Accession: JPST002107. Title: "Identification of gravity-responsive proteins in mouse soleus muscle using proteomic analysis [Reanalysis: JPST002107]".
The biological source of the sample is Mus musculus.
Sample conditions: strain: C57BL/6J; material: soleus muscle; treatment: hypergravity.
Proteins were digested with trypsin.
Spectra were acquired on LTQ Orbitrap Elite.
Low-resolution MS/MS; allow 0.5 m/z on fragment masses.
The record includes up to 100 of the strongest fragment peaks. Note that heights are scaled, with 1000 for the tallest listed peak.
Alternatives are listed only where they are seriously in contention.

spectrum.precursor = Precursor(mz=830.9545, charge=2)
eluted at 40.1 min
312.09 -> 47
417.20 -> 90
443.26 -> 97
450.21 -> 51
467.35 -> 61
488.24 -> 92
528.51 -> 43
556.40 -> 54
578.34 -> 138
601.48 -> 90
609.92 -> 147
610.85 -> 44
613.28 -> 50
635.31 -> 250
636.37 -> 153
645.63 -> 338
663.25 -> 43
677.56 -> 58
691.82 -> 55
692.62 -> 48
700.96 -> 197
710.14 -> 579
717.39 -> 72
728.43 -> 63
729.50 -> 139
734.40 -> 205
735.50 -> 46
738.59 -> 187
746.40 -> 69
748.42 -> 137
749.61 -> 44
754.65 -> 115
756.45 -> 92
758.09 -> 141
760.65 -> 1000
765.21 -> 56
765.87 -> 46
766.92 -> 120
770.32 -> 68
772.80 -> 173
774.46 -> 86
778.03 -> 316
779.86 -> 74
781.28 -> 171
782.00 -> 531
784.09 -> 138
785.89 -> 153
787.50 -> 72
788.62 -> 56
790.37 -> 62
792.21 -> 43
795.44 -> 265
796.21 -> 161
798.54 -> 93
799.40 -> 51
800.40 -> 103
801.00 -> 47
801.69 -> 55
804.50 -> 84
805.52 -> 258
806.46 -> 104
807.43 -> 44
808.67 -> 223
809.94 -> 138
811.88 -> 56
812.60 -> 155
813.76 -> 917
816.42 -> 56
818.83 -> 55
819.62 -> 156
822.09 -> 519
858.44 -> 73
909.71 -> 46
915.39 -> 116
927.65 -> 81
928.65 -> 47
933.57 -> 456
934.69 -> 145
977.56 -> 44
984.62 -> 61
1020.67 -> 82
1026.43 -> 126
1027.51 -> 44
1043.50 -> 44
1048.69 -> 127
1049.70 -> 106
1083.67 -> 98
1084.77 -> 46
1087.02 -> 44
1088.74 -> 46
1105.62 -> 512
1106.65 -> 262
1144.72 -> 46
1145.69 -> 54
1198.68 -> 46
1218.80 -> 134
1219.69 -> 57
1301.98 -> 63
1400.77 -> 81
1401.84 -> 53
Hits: not identified